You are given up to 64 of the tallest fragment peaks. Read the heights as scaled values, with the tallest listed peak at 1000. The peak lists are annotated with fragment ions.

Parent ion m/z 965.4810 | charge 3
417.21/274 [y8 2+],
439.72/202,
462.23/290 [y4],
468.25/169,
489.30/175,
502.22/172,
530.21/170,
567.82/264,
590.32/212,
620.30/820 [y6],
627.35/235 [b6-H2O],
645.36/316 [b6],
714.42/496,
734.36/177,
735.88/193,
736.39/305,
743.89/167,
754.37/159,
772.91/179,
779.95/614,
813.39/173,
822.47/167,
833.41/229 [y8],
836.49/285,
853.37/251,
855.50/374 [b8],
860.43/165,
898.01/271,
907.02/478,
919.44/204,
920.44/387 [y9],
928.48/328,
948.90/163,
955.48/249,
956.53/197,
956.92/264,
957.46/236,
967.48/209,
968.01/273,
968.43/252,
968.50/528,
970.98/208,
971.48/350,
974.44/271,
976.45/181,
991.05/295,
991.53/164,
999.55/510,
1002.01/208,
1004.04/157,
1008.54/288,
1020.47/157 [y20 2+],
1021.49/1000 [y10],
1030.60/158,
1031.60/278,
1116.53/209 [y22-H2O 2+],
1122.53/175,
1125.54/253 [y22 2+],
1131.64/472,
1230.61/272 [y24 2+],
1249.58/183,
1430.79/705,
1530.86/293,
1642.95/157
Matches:
1. SISFPLPLPSDFPSSSTITSNVSADTAR 0.90
Modified residues: none
Molecular formula: C127H200N32O45
Explained intensity: 26%
Backbone bonds with an ion: 8 of 27
Protein: Protein DGS1, mitochondrial (DGS1, Q8GUK1)
Position in protein: 62-89
Protein's organism: Arabidopsis thaliana
Stretches of unproven order: S1-F4, P5-L6, P7-L8, P9-I18, N21-V22, S23-A24, D25-R28

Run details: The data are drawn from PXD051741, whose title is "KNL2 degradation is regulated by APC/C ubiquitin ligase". Organism of origin: Arabidopsis thaliana. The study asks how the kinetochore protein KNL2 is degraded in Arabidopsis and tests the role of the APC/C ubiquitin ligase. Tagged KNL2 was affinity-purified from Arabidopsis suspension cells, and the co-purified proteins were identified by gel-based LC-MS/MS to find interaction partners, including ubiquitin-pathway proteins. Conditions of this sample: extract: IgG bead affinity purification, in-gel tryptic digest. Peptides were generated by digestion with trypsin. Spectra from maXis.